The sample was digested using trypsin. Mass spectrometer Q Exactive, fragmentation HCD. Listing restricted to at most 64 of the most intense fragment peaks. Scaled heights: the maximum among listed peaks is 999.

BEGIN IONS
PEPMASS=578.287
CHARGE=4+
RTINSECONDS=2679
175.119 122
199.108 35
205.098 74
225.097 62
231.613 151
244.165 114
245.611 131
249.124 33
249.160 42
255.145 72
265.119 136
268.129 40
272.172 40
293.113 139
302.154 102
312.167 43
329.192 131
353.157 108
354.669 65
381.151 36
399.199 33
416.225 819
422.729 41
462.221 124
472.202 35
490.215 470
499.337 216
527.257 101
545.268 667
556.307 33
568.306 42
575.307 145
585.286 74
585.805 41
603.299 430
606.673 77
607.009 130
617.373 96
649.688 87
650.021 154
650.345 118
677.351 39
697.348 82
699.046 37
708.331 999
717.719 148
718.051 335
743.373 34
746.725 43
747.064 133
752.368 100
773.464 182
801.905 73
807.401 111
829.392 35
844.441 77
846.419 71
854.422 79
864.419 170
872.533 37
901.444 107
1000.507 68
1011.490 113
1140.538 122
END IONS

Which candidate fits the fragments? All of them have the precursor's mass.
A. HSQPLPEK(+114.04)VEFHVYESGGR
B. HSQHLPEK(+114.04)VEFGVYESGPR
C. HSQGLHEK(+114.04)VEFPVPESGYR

Candidate B. How many b and y ions does each candidate match? 4 for A, 22 for B and 8 for C.

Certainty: 99%
Assigned peaks: y1+ at 175.119, internal FG at 205.098, b2+ at 225.097, b4++ at 245.611, y2-NH3+ at 255.145, internal YE-CO at 265.119, y2+ at 272.172, internal YE at 293.113, b5++ at 302.154, y3-NH3+ at 312.167, y3+ at 329.192, b3+ at 353.157, y6++ at 354.669, y4-NH3+ at 399.199, y4+ at 416.225, a4+ at 462.221, b4-H2O+ at 472.202, b4+ at 490.215, y5-H2O+ at 527.257, y5+ at 545.268, internal PEK(+114.04)V at 568.306, a5+ at 575.307, b5-H2O+ at 585.286, b9++ at 585.805, b5+ at 603.299, internal PEK(+114.04)VE at 697.348, y6+ at 708.331, b12++ at 752.368, b13++ at 801.905, y7+ at 807.401, b7+ at 829.392, y14++ at 854.422, y8+ at 864.419, y9+ at 1011.490, y10+ at 1140.538